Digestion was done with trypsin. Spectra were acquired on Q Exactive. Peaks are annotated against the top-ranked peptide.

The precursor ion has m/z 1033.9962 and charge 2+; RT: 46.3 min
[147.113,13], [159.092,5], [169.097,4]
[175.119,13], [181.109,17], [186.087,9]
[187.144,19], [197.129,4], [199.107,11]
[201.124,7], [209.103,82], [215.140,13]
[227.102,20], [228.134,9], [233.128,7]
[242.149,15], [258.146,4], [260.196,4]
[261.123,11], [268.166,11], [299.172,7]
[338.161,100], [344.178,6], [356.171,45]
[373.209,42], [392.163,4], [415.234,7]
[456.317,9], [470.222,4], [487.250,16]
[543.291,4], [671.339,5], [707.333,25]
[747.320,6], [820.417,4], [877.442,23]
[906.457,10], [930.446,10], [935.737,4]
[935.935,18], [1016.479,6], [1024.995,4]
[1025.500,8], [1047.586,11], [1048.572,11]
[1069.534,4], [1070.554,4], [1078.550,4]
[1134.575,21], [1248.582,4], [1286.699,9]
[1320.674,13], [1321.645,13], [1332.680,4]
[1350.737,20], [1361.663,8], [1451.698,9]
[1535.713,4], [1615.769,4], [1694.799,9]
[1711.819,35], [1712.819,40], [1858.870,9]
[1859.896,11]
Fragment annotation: {"147.11": "y1", "373.21": "y3", "487.25": "y4", "707.33": "y6", "820.42": "y7", "877.44": "y8", "1134.58": "y11", "1320.67": "y12", "1451.70": "y13", "1711.82": "y15", "1858.87": "y16", "209.10": "b2", "356.17": "b3", "747.32": "b6", "1694.80": "b15", "258.15": "y2-H2O", "470.22": "y4-NH3", "338.16": "b3-H2O", "181.11": "a2", "1025.00": "precursor-H2O++", "199.11": "int PE-CO", "201.12": "int SI", "227.10": "int PE", "228.13": "int GIG", "233.13": "int PY-CO", "261.12": "int PY", "392.16": "int PYM", "159.09": "W immonium", "1025.50": "precursor-H2O++ isotope", "1712.82": "y15 isotope"}
Ranked matches:
* HAFPYMWGSIGIGYNPEK | very strong
Mods: none; Chemical formula: C98H135N23O25S; Mass error: +2.8 ppm; Bonds covered: 11 of 17; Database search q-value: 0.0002; Observed mass: 2065.978 Da; Order not fixed by the main ion series: H1-A2, P4-Y5, G8-I10, G13-Y14, P16-E17